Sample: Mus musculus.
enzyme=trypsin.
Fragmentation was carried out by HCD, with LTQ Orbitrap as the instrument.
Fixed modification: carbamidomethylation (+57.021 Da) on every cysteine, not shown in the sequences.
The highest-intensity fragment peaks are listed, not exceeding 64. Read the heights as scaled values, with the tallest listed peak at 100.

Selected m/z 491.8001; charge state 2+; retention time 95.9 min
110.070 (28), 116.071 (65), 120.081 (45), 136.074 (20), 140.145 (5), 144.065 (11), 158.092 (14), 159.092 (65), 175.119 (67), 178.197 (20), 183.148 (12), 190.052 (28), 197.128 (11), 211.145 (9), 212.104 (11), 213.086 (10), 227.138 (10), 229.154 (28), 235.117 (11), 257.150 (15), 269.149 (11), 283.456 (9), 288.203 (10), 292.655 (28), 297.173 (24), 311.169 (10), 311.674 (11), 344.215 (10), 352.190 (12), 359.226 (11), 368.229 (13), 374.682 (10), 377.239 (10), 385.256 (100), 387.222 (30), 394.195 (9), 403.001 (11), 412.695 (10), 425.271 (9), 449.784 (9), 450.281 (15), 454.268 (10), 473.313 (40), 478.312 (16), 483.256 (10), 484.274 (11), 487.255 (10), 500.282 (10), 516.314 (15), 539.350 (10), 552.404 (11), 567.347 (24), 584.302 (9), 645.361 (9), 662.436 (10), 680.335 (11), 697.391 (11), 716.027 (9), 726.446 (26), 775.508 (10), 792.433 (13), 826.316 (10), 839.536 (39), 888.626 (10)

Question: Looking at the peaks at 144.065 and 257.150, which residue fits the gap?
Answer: The gap amounts to 113.085; the matching residue is leucine or isoleucine (L/I) at residue mass 113.084.

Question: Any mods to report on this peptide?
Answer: Yes, modified as follows: dimethylation on the N-terminus.

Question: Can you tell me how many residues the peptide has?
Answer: Peptide length = 8 residues.

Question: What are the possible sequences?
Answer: [Dimethyl]-DILIDPIR
Reliability: 90%

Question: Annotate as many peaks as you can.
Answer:
- y1, 175.119
- y2, 288.203
- y3, 385.256
- y4, 500.282
- y6, 726.446
- y7, 839.536
- b1, 144.065
- b2, 257.150
- y1-NH3, 158.092
- y3-NH3, 368.229
- y4-NH3, 483.256
- a1, 116.071
- a2, 229.154

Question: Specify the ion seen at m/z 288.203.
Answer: For m/z 288.203, the assignment is y2: the last 2 residues (IR), charge 1+.

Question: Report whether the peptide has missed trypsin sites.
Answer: No missed sites.

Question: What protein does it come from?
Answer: ATP-dependent RNA helicase DDX42 (Ddx42, Q810A7), residues 451 to 458.